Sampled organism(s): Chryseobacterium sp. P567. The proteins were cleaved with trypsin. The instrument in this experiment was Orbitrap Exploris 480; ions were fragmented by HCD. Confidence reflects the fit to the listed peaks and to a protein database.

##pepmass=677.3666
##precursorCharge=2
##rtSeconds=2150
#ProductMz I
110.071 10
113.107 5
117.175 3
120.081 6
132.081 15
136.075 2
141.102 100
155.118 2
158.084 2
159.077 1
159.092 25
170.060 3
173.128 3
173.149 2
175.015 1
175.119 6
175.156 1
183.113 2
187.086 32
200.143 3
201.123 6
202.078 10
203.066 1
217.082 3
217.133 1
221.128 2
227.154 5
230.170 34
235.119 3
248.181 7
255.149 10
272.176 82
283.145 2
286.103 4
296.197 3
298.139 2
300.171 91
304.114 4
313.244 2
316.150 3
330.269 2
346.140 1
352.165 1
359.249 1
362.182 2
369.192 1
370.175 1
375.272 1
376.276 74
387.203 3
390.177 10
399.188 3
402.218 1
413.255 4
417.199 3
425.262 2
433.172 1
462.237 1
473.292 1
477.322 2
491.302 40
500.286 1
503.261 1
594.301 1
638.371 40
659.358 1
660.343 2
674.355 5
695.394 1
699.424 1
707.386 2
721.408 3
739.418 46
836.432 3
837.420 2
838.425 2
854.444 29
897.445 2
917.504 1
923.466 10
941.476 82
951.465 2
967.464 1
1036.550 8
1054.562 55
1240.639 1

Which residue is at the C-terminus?
Lysine, written K.

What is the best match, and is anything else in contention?
1) LWLSDTFDK[TMT6plex], probability 99%

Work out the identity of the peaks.
120.081 -> imm. F; 159.092 -> imm. W; 173.128 -> internal LS-CO; 183.113 -> internal LS-H2O; 201.123 -> internal LS; 203.066 -> internal SD; 217.082 -> internal DT; 230.170 -> cleaved tag; 272.176 -> a2+; 286.103 -> internal SDT-H2O; 298.139 -> internal LSD-H2O; 300.171 -> b2+; 304.114 -> internal SDT; 316.150 -> internal LSD; 359.249 -> y1-NH3+; 369.192 -> internal WLS-H2O; 376.276 -> y1+; 387.203 -> internal WLS; 413.255 -> b3+; 417.199 -> internal LSDT; 462.237 -> y6-H2O++; 473.292 -> y2-H2O+; 491.302 -> y2+; 500.286 -> b4+; 638.371 -> y3+; 721.408 -> y4-H2O+; 739.418 -> y4+; 836.432 -> y5-H2O+; 837.420 -> y5-NH3+; 854.444 -> y5+; 923.466 -> y6-H2O+; 941.476 -> y6+; 1036.550 -> y7-H2O+; 1054.562 -> y7+; 1240.639 -> y8+

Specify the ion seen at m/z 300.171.
The ion at m/z 300.171 is b2+, corresponding to the first 2 residues (LW), charge 1+.

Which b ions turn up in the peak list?
b2, b3 and b4.